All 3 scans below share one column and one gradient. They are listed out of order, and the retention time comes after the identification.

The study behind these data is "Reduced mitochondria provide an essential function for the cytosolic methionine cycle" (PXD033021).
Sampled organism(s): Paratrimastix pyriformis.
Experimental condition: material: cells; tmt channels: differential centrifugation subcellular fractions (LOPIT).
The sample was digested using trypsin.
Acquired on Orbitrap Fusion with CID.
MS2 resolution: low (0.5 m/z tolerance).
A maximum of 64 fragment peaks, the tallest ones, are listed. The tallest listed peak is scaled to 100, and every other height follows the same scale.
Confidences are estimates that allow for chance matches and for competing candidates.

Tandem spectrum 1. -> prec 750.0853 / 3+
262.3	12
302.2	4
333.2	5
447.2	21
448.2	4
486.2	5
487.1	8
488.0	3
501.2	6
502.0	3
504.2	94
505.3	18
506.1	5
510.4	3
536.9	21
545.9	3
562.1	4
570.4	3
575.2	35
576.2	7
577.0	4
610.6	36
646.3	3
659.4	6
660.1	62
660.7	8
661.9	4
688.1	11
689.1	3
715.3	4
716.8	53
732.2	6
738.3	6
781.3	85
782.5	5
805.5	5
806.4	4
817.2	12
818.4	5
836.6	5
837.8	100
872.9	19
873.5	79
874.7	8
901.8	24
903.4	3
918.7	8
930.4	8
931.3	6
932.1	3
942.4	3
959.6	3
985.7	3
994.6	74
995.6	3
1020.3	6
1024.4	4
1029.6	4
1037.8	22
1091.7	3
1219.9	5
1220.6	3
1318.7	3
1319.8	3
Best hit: [TMT6plex]-AVLEYLTAEVLELAGNASR
Certainty: confident
Annotation: 837.8 (b13^2); 504.2 (y5); 781.3 (b12^2); 873.5 (b14^2); 660.1 (b10^2); 716.8 (b11^2); 610.6 (b9^2); 575.2 (y6); 901.8 (b15^2); 1037.8 (b18^2); 447.2 (y4); 505.3 (y5 isotope); 262.3 (y2); 817.2 (y8); 688.1 (y7); 487.1 (y5-NH3); 930.4 (y9); 918.7 (b6); 576.2 (y6 isotope); 931.3 (y9 isotope); 486.2 (y5-H2O); 805.5 (b5); 333.2 (y3); 818.4 (y8 isotope); 1029.6 (y10); 448.2 (y4 isotope); 689.1 (y7 isotope); 1318.7 (b10); 488.0 (y5-NH3 isotope)
Eluted at 188.6 min

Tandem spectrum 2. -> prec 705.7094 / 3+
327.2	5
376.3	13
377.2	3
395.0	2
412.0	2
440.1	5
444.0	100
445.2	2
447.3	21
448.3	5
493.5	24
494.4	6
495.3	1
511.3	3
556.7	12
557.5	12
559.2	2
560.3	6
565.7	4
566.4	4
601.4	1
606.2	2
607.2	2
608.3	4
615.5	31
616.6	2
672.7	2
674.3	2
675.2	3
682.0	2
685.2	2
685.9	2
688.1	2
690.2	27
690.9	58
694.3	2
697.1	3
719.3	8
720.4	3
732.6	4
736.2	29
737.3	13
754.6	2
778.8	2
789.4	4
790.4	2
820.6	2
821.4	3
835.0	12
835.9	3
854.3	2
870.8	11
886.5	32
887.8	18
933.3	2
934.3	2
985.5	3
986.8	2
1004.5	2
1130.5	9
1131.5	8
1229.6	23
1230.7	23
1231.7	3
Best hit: C[Carbamidomethyl]GINYQPPTVVPGGDLAK[TMT6plex]
Certainty: confident
Annotation: 444.0 (y7^2); 886.5 (y7); 615.5 (b11^2); 736.2 (b6); 690.2 (y12^2); 493.5 (y8^2); 1229.6 (b11); 447.3 (y2); 737.3 (b6 isotope); 376.3 (y1); 835.0 (b16^2); 556.7 (b10-H2O^2); 870.8 (b17^2); 1130.5 (b10); 1131.5 (b10 isotope); 719.3 (b6-NH3); 560.3 (y3); 448.3 (y2 isotope); 732.6 (y5); 565.7 (b10^2); 789.4 (y6); 608.3 (b5); 377.2 (y1 isotope); 985.5 (y8); 720.4 (b6-NH3 isotope); 754.6 (y13^2); 790.4 (y6 isotope)
Eluted at 106.6 min

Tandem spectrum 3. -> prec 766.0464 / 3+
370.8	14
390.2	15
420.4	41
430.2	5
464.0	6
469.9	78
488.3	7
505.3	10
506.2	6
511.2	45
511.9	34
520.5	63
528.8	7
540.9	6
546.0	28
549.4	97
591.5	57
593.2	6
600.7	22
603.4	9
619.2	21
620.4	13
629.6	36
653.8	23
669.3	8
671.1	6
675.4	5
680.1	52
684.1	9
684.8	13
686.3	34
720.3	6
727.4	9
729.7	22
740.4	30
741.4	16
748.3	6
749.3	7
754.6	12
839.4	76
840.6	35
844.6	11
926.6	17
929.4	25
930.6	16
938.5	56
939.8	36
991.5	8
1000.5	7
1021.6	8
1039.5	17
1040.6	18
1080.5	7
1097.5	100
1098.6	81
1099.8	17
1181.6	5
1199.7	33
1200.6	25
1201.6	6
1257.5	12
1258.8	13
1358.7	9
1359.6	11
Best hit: [TMT6plex]-PVENAVVTC[Carbamidomethyl]PAYFNDSQR
Certainty: confident
Annotation: 1097.5 (y9); 549.4 (y9^2); 1098.6 (y9 isotope); 469.9 (b7^2); 839.4 (b6 or b13^2); 520.5 (b8^2); 591.5 (b9-H2O^2); 938.5 (b7); 680.1 (y11^2); 629.6 (y10^2); 1199.7 (b9); 740.4 (b5); 1200.6 (b9 isotope); 929.4 (y7); 729.7 (y12^2); 600.7 (b9^2); 619.2 (y5); 1039.5 (b8); 741.4 (b5 isotope); 930.6 (y7 isotope); 390.2 (y3); 370.8 (b5^2); 684.8 (b11^2); 1257.5 (y10); 505.3 (y4); 669.3 (b4); 1021.6 (b8-H2O); 749.3 (y6-NH3); 488.3 (y4-NH3); 1080.5 (y9-NH3); 1000.5 (y8); 748.3 (y6-H2O); 720.3 (y12-H2O^2); 675.4 (b11-H2O^2); 1181.6 (b9-H2O)
Eluted at 101.5 min